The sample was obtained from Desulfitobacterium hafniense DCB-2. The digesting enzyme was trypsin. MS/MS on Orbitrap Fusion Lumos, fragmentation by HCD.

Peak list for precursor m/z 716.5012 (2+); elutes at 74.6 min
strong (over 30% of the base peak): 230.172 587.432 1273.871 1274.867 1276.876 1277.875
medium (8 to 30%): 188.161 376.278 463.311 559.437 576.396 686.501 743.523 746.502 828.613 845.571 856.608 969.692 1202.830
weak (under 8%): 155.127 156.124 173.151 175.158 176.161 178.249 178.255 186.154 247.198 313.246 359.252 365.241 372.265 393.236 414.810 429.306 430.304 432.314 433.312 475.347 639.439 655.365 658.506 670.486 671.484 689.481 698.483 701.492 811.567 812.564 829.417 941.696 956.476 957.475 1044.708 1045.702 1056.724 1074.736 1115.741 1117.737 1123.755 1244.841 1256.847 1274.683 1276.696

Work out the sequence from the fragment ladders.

Precursor: m/z 716.5012; charge: 2+; neutral mass: 1430.988 Da.

y series from the C-terminal end, starting value H2O + H+ (19.018):
y1 376.278: +357.260 = K(+229.16)
y2 463.311: +87.033 = S
y3 576.396: +113.085 = L/I
y4 689.481: +113.085 = L/I
y5 746.502: +57.021 = G
y6 845.571: +99.069 = V
From the last y ion up to MH+: 586.42 = K(+229.16) with the terminal +229.16

The b ladder begins at 1.007 (a proton) and is read from the N-terminus:
b1 587.432: +586.425 = K(+229.16) with the terminal +229.16
b2 686.501: +99.069 = V
b3 743.523: +57.022 = G
b4 856.608: +113.085 = L/I
b5 969.692: +113.084 = L/I
b6 1056.724: +87.032 = S
From the end of the b ladder to the whole peptide (MH+, less water): 357.26 = K(+229.16)

The sequence assigned to this spectrum is [TMT6plex]-K[TMT6plex]VGILSK[TMT6plex], and its computed mass is 1430.979 Da. Caveat: nothing in these steps tells L from I.

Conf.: confident, 99%
Annotated peaks: 376.278 -> y1+, 463.311 -> y2+, 576.396 -> y3+, 689.481 -> y4+, 746.502 -> y5+, 845.571 -> y6+, 587.432 -> b1+, 686.501 -> b2+, 743.523 -> b3+, 856.608 -> b4+, 969.692 -> b5+, 1056.724 -> b6+, 359.252 -> y1-NH3+, 365.241 -> y5-NH3++, 559.437 -> a1+, 658.506 -> a2+, 828.613 -> a4+, 941.696 -> a5+, 230.172 -> whole tag